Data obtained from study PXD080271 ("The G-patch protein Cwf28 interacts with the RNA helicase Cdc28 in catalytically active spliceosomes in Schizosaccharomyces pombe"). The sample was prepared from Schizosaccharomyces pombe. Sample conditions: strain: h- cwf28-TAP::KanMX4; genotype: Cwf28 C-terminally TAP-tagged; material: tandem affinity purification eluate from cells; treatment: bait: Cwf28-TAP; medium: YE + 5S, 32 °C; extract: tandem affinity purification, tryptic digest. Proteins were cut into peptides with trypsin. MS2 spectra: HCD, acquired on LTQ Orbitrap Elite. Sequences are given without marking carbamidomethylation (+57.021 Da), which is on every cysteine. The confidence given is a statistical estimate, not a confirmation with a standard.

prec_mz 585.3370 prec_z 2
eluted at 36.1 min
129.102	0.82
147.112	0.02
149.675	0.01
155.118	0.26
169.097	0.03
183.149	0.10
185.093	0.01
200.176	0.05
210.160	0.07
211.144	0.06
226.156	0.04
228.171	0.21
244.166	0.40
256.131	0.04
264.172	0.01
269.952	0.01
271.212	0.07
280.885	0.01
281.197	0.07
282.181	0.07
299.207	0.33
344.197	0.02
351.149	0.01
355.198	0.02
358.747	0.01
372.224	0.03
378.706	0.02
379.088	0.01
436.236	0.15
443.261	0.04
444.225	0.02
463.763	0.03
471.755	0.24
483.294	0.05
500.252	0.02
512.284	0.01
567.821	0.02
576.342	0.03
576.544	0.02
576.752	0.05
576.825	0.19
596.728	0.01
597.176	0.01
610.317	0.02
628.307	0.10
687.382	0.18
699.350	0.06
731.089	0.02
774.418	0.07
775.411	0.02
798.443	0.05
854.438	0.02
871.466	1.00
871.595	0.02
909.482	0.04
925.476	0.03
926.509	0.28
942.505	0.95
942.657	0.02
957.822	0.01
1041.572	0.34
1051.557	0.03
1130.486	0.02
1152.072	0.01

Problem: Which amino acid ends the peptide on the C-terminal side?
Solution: Lysine, symbol K.

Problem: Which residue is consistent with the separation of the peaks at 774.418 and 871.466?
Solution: The difference is 97.048, which corresponds to proline (P), residue mass 97.053.

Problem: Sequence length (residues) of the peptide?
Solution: Residues: 11.

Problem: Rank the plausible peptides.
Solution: KVAPSPFAQPK
P(correct): 99%

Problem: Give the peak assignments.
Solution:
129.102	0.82 y1-18
147.112	0.02 y1
149.675	0.01 unknown
155.118	0.26 unknown
169.097	0.03 int AP
183.149	0.10 unknown
185.093	0.01 int PS
200.176	0.05 a2
210.160	0.07 b2-18
211.144	0.06 b2-17
226.156	0.04 y2-18
228.171	0.21 b2
244.166	0.40 y2
256.131	0.04 int APS
264.172	0.01 unknown
269.952	0.01 unknown
271.212	0.07 a3
280.885	0.01 unknown
281.197	0.07 b3-18
282.181	0.07 b3-17
299.207	0.33 b3
344.197	0.02 y6^2
351.149	0.01 unknown
355.198	0.02 y3-17
358.747	0.01 unknown
372.224	0.03 y3
378.706	0.02 y7-18^2
379.088	0.01 unknown
436.236	0.15 y8^2
443.261	0.04 y4
444.225	0.02 int PFAQ
463.763	0.03 b9^2
471.755	0.24 y9^2
483.294	0.05 b5
500.252	0.02 int PSPFA
512.284	0.01 b10^2
567.821	0.02 unknown
576.342	0.03 unknown
576.544	0.02 unknown
576.752	0.05 unknown
576.825	0.19 prec-17^2
596.728	0.01 unknown
597.176	0.01 unknown
610.317	0.02 unknown
628.307	0.10 int PSPFAQ
687.382	0.18 y6
699.350	0.06 unknown
731.089	0.02 unknown
774.418	0.07 y7
775.411	0.02 unknown
798.443	0.05 b8
854.438	0.02 y8-17
871.466	1.00 y8
871.595	0.02 unknown
909.482	0.04 b9-17
925.476	0.03 y9-17
926.509	0.28 b9
942.505	0.95 y9
942.657	0.02 unknown
957.822	0.01 unknown
1041.572	0.34 y10
1051.557	0.03 unknown
1130.486	0.02 unknown
1152.072	0.01 unknown

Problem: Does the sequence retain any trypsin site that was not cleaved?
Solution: No cut occurred after K1, so the count is 1.

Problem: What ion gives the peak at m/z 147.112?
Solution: m/z 147.112 is labelled y1, which refers to the last residue (K), charge 1+.

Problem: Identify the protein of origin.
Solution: Large ribosomal subunit protein eL8 (rpl8, O13672), residues 7 to 17.

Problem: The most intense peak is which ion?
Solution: Ion y8 is the peak at m/z 871.466: the last 8 residues (PSPFAQPK), charge 1+.